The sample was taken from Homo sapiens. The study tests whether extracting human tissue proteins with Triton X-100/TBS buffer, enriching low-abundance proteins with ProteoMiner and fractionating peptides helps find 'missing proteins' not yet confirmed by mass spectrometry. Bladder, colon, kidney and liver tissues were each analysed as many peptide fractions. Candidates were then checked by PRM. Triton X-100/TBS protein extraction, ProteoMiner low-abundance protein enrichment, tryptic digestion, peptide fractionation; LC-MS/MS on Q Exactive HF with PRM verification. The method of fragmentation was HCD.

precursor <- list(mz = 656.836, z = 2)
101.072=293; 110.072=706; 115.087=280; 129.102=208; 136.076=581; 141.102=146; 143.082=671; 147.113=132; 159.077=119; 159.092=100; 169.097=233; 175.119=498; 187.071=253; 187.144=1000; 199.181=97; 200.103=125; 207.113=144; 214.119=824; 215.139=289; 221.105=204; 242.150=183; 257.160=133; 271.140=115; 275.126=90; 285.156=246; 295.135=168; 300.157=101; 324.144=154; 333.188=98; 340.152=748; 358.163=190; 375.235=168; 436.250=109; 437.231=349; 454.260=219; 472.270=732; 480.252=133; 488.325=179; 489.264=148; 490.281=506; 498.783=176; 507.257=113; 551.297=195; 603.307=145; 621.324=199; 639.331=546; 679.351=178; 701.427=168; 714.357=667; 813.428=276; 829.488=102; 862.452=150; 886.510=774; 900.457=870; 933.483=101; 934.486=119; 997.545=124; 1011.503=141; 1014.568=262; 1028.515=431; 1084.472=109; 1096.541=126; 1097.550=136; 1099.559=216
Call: AAAAQSVYAFSAR
Confidence in the match: 99%
Modifications: none; Molecular formula: C58H89N17O18; Organism: Homo sapiens; Order not fixed by the main ion series: S11-A12
Fragment assignments: 101.07 -> immonium Q, 115.09 -> a2, 136.08 -> immonium Y, 143.08 -> b2, 175.12 -> y1, 214.12 -> b3, 257.16 -> a4, 271.14 -> int AAQ, 285.16 -> b4, 333.19 -> y3, 480.25 -> y4, 551.30 -> y5, 621.32 -> y12^2+, 714.36 -> y6, 813.43 -> y7, 900.46 -> y8, 1028.52 -> y9, 1099.56 -> y10
Further peaks fit a co-eluting peptide: GELQGQNVLTVR, charge 2, m/z 657.36; its peaks: 187.07 -> b2, 300.16 -> b3, 375.24 -> y3, 701.43 -> y6, 829.49 -> y7, 886.51 -> y8, 1014.57 -> y9